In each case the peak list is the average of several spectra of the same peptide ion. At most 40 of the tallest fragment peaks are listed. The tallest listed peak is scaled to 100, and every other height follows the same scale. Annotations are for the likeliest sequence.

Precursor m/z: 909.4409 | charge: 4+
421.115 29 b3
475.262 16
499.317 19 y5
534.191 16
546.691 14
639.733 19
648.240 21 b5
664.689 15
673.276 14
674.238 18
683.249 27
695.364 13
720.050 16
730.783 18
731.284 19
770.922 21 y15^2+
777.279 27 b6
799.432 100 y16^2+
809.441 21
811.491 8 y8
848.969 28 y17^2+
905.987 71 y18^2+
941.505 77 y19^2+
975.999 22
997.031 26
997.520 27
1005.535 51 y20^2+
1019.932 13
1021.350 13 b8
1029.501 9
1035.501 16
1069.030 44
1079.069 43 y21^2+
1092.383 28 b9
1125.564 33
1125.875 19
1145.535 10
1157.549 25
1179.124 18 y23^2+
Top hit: MEC(+57.02)LNEEDAWSLFQANVGGDIIHGHAQIPALAK
Chance of being right: 99%
Modifications: carbamidomethylation on C3; Formula: C159H244N44O50S2; Share of listed intensity explained: 54%; Bonds covered: 15 of 32

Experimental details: This one is from Zea mays. Method used for fragmentation: CID.